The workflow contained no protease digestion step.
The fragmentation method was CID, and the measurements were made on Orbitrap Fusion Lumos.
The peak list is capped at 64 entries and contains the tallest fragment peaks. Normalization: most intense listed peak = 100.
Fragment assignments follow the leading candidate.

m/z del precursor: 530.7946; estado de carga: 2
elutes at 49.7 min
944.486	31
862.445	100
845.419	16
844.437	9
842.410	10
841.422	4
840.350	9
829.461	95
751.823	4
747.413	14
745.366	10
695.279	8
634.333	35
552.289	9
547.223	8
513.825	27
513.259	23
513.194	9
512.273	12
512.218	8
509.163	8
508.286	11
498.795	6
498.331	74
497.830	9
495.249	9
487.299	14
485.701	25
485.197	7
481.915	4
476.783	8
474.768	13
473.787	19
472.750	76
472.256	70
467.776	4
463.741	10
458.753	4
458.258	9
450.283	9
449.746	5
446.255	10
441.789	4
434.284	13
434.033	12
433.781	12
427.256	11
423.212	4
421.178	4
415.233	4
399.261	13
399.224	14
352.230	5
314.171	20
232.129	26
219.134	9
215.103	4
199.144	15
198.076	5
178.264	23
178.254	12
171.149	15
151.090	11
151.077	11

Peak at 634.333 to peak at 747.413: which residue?
gap=113.080; residue=leucine or isoleucine (L/I); residue mass=113.084

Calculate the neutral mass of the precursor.
(m/z − 1.00728) × 2 = 1059.575 Da.

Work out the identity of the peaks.
y2 +NV	232.129
y4 +RV	487.299
y5 +M[Oxidation]	634.333
y6 +I	747.413
y7 +D	862.445
b2 +VV	199.144
b3 +D	314.171
b4 +I	427.256
b7 +M[Oxidation]RV	829.461
b7^2	415.233
b8^2 +N	472.256
y2-17	215.103
y7-18	844.437
y7-17	845.419
y7-17^2	423.212
y8-17	944.486
y8-17^2	472.750
b8-17^2	463.741
a2	171.149
a4	399.261
parent-64^2	498.795

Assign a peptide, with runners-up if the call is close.
VVDIM[Oxidation]RVNV
Probability correct: 99%
Other candidates: n/a

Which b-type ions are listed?
b2, b3, b4, b7 and b8.

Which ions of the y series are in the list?
y2, y4, y5, y6 and y7.